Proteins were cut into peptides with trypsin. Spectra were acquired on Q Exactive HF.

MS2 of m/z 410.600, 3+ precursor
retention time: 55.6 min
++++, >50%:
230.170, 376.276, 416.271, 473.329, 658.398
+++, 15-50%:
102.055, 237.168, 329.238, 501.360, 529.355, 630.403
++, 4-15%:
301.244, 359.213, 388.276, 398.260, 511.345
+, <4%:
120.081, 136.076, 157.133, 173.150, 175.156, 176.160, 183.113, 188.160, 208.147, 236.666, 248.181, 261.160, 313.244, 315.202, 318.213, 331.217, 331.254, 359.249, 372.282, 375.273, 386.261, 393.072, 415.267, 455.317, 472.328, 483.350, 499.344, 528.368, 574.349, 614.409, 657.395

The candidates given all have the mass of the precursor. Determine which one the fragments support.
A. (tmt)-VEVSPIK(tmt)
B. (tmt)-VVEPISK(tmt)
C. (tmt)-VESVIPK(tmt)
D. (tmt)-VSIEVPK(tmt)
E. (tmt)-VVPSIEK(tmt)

Option D: (tmt)-VSIEVPK(tmt).

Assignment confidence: 90%
Peak labels: y2 = 473.329; b4 = 658.398; y1 = 376.276; b2 = 416.271; cleaved tag = 230.170; b3 = 529.355; y2++ = 237.168; b1 = 329.238; a3 = 501.360; a4 = 630.403; imm E = 102.055; a1 = 301.244; b3-H2O = 511.345; b2-H2O = 398.260; a2 = 388.276; y1-NH3 = 359.249; y2-H2O = 455.317